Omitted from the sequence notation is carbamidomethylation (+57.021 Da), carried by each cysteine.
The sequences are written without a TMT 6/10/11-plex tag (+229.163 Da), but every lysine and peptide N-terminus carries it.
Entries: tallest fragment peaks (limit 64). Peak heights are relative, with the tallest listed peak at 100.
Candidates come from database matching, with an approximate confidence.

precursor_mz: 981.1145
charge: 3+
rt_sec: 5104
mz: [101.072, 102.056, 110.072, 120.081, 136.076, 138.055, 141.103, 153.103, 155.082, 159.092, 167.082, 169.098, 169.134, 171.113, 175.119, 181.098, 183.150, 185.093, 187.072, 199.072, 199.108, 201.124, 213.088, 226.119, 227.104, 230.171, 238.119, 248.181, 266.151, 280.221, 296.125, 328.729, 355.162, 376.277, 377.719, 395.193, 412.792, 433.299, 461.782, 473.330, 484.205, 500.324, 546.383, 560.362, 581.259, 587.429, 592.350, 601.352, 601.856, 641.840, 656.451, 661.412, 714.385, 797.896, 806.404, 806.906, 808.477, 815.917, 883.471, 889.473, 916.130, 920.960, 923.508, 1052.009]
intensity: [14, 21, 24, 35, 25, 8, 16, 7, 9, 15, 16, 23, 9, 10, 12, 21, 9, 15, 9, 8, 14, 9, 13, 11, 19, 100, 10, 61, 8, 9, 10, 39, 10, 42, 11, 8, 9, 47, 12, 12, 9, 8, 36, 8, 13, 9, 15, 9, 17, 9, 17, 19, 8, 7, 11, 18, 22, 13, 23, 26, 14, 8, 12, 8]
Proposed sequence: KS[Phospho]PVFS[Phospho]DEDS[Phospho]DLDFDIGK [near certain]
Modifications: phosphorylation on S2, phosphorylation on S6 and phosphorylation on S10
Formula: C112[13C]12H195N23[15N]3O49P3
Calculated mass: 2940.3093 Da
Error: +4.2 ppm
Intensity explained: 38%
Protein match: U3 small nucleolar ribonucleoprotein protein MPP10 (Mphosph10, Q810V0)
Location: 163-180
Protein's organism: Mus musculus
Stretches of unproven order: P3-L12
Ion assignments: 102.056 E immonium | 120.081 F immonium | 230.171 intact tag | 328.729 b2-H3PO4 2+ | 376.277 y1 | 377.719 b2 2+ | 433.299 y2 | 500.324 b5-H3PO4 2+ | 546.383 y3 | 587.429 b1 | 656.451 b2-H3PO4 | 661.412 y4 | 808.477 y5 | 923.508 y6

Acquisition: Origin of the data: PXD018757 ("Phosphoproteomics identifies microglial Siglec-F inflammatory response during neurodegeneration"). Sample origin: Mus musculus. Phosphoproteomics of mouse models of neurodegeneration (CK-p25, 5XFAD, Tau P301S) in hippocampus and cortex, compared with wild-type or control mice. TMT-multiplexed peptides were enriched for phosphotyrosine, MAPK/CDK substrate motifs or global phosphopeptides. Digestion was done with trypsin. Fragmentation: HCD.